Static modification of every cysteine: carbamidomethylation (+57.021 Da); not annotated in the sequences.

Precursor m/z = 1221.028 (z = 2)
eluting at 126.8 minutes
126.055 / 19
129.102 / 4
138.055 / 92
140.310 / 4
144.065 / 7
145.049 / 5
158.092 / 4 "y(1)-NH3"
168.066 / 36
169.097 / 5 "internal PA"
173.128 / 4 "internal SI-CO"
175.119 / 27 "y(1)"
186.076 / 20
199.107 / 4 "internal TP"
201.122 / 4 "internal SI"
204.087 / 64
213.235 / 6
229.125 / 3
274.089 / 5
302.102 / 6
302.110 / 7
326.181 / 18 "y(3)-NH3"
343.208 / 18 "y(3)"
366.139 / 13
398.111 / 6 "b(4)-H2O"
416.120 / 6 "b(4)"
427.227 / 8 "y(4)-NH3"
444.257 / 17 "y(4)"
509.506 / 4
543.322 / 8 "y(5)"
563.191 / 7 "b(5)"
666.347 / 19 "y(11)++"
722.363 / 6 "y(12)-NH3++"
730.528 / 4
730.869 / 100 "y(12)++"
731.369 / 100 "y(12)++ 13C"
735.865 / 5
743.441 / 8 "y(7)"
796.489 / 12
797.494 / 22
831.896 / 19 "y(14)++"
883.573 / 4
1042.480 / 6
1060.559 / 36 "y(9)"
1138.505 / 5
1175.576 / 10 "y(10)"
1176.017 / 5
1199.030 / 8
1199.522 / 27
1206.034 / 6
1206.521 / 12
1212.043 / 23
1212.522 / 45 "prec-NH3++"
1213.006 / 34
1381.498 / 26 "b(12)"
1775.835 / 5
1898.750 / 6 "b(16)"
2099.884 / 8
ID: (pyro)-QCSGFSESDERDWMSIVTPAR
Reliability: near certain, 99%
Molecular formula: C102H153N29O37S2
Calculated mass: 2440.0424 Da
Cleavages seen: 12 of 20
Protein's organism: Mus musculus
Observed mass: 2440.041 Da
Order taken from the database: Q1-G4, S6-E7, S8-D9, W13-M14, S15-I16, P19-A20

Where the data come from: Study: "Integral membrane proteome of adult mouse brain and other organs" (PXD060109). The sample material stems from Mus musculus. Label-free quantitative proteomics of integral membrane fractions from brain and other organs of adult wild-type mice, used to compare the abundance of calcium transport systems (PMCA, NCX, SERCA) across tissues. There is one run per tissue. The sample: genotype: wild type; material: kidney; extract: integral membrane fraction (carbonate-extracted); time: adult. Digestion enzyme: trypsin.